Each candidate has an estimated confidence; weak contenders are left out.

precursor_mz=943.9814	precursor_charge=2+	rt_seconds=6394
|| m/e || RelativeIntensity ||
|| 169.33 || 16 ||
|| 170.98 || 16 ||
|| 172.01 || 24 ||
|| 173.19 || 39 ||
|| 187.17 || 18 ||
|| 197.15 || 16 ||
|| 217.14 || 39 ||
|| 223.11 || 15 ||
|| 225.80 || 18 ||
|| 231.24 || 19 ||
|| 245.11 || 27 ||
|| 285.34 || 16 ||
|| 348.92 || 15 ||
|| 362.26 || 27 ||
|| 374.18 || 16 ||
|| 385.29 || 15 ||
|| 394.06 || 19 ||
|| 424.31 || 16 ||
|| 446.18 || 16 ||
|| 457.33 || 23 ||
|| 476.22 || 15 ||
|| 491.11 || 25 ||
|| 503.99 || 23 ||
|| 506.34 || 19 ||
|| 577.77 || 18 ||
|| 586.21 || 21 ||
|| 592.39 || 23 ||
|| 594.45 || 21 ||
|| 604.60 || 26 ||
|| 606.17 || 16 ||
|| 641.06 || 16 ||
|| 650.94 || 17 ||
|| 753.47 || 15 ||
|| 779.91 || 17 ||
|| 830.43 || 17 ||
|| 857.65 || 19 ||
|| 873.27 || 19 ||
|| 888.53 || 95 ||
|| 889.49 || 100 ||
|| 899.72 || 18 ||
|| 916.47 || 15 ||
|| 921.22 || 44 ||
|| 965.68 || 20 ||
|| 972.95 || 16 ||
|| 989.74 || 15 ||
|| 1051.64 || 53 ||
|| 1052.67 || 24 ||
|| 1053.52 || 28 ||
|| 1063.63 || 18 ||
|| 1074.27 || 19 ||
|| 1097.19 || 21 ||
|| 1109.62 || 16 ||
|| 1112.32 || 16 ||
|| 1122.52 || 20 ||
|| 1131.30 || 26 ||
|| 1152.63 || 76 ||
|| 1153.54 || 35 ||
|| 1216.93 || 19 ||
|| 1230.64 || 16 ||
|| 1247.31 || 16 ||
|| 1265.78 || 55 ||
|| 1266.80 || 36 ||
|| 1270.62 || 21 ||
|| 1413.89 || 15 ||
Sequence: MLETFLTYPMFQIPR - 0.99
PTMs: none
Formula: C89H135N19O22S2
Share of listed intensity explained: 32%
Bonds covered: 7 of 14
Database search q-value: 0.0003
Protein match: Ras-specific guanine nucleotide-releasing factor 2 (Rasgrf2, P70392)
Location: 376-390
Residues whose order the peaks leave open: M1-L2, T4-F5, P9-Q12, I13-R15
Labelled peaks: 888.53 (y7) | 1152.63 (y9) | 1265.78 (y10) | 1051.64 (y8) | 217.14 (a2) | 1266.80 (y10+i) | 1153.54 (y9+i) | 245.11 (b2) | 1052.67 (y8+i) | 457.33 (b4-H2O) | 594.45 (a5) | 374.18 (b3) | 385.29 (y3)

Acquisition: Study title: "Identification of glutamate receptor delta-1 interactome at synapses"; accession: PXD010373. The sample under study is from Mus musculus. The sample: strain: Swiss; material: brain synaptic membrane fraction; time: postnatal day 15; extract: immunoprecipitation, on-bead tryptic digest. The peptides result from digestion with trypsin. Instrument: Orbitrap Fusion Lumos, HCD. The fragment scans are low resolution (about ±0.5 m/z).